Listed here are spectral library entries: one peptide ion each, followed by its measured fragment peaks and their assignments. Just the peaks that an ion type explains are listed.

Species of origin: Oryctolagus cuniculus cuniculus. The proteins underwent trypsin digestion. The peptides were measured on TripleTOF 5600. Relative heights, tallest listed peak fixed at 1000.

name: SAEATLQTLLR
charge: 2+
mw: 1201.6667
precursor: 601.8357
peak_list:
  102.055: 77  # imm E
  131.082: 416  # a2
  159.076: 364  # b2
  175.120: 368  # y1
  187.144: 90  # TL-CO internal
  201.088: 146  # AE internal
  215.138: 122  # TL internal
  242.148: 79  # LQ internal
  260.124: 90  # a3
  271.178: 112  # y2-NH3
  272.126: 67  # AEA internal
  288.120: 407  # b3
  288.203: 99  # y2
  343.197: 113  # TLQ internal
  401.286: 190  # y3
  442.191: 67  # b5-H2O
  502.339: 363  # y4
  613.370: 147  # y5-NH3
  630.392: 656  # y5
  743.479: 720  # y6
  826.508: 67  # y7-H2O
  844.521: 848  # y7
  897.547: 189  # y8-H2O
  915.562: 1000  # y8
  1026.592: 100  # y9-H2O
  1044.602: 451  # y9
Confidence in the match: probable, 90%

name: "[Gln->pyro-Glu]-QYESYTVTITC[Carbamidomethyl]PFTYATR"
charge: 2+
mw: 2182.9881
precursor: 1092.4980
peak_list:
  136.075: 349  # imm Y
  175.119: 193  # y1
  217.082: 266  # ES internal
  245.127: 197  # PF internal
  247.109: 612  # a2
  275.102: 308  # b2
  347.207: 133  # y3
  376.152: 197  # a3
  404.151: 421  # b3
  491.178: 311  # b4
  510.258: 155  # y4
  580.279: 134  # PFTYA internal
  611.319: 136  # y5
  636.227: 222  # b5-H2O
  737.271: 333  # b6-H2O
  755.294: 221  # b6
  855.425: 480  # y7
  1116.511: 1000  # y9
  1229.602: 510  # y10
  1330.653: 969  # y11
Confidence in the match: secure, 99%

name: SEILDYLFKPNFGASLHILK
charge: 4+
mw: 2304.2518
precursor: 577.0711
peak_list:
  110.071: 677  # imm H
  120.081: 499  # imm F
  129.103: 799  # y1-H2O
  136.077: 909  # imm Y
  147.115: 159  # y1
  189.087: 903  # a2
  217.082: 1000  # b2
  260.194: 183  # y2
  330.169: 317  # b3
  338.183: 346  # SLH internal
  342.204: 163  # ILD internal
  359.173: 250  # PNF internal
  373.287: 191  # y3
  392.180: 438  # LDY internal
  409.221: 117  # ASLH internal
  416.197: 162  # PNFG internal
  510.340: 258  # y4
  574.259: 148  # PNFGAS internal
  710.451: 208  # y6
  838.506: 189  # y8
  985.580: 172  # y9
  1196.683: 880  # y11
Confidence in the match: secure, 99%